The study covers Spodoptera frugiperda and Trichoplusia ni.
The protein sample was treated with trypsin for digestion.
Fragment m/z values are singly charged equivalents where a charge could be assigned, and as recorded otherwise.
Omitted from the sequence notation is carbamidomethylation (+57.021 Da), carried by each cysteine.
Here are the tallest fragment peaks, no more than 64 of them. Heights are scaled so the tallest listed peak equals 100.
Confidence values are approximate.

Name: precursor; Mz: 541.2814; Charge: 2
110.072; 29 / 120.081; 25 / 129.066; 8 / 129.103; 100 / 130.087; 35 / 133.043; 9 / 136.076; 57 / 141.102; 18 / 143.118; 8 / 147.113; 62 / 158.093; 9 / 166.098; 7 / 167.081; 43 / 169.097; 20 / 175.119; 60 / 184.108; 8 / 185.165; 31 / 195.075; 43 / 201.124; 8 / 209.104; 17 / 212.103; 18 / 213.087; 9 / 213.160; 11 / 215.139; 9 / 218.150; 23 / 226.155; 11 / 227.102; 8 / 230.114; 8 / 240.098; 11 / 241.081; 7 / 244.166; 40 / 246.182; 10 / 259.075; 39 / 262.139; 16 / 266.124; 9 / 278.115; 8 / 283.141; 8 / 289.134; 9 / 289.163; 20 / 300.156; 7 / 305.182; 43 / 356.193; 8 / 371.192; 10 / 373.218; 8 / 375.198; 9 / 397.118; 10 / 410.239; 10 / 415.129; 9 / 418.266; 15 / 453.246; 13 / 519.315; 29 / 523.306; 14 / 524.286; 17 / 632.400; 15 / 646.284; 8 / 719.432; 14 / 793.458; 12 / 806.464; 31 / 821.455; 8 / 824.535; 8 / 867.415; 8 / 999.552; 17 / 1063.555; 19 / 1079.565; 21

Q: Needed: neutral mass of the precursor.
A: That works out to 1080.548 Da: (m/z − 1.00728) × 2.

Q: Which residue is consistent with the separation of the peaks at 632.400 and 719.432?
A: The gap equals 87.032 and corresponds to serine (S), which has a residue mass of 87.032.

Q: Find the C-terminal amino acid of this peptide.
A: That is lysine (K).

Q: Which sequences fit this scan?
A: QM(ox)SSLTLSAK, probability 0.99

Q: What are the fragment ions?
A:
* 129.103 = y1-H2O
* 130.087 = y1-NH3
* 147.113 = y1
* 201.124 = y2-NH3
* 212.103 = b2-CH4SO
* 218.150 = y2
* 259.075 = b2-NH3
* 305.182 = y3
* 418.266 = y4
* 519.315 = y5
* 632.400 = y6
* 646.284 = b6-H2O
* 719.432 = y7
* 806.464 = y8